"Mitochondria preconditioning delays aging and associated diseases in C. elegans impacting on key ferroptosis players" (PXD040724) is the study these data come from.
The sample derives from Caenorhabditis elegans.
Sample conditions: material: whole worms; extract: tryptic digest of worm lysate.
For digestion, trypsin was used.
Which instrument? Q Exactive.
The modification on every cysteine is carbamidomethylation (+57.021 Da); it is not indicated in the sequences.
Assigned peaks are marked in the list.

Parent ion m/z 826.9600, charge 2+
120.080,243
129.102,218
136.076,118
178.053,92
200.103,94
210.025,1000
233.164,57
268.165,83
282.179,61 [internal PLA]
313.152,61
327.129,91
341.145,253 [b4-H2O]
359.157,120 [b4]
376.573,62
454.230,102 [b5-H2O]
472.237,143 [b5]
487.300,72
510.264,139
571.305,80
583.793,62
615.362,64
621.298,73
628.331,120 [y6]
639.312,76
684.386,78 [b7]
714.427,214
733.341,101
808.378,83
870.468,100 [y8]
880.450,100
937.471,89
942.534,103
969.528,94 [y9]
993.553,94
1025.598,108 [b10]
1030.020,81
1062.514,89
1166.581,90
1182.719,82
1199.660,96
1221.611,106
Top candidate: GDSVILVVKNPLAQAE
Match confidence: 90%
Not ruled out: none
PTMs: none | Formula: C73H125N19O24 | Precursor error: -5.5 ppm | Taxon: Caenorhabditis elegans | Measured neutral mass: 1651.905 Da